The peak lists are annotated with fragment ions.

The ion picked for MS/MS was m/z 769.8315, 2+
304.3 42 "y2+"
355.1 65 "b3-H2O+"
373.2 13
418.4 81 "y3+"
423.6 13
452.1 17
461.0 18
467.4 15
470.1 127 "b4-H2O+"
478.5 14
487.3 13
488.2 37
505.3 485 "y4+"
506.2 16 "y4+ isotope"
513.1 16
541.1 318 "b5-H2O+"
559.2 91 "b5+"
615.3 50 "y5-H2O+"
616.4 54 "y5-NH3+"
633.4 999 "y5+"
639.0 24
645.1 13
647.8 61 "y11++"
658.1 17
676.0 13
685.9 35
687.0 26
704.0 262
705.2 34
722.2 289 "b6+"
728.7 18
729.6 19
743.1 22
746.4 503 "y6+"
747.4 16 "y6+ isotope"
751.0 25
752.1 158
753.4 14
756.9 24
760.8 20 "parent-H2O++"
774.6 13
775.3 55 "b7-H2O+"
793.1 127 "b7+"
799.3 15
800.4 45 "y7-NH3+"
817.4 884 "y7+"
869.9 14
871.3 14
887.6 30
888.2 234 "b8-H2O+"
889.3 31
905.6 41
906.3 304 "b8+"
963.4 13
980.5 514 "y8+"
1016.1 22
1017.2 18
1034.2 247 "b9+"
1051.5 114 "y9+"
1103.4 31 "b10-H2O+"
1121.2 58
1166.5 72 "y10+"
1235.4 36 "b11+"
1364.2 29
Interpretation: EDQDAYAIQSNER
Posterior probability: 0.99
Neutral mass: 1537.648 Da | Order taken from the database: E1-D2, E12-R13

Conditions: Species: Oryza sativa. Conditions of this sample: material: undifferentiated cultured cells; extract: tryptic digest; fraction: IEF fraction 1. Digest: trypsin. MS used: LTQ Orbitrap. Fragment tolerance: 0.5 m/z.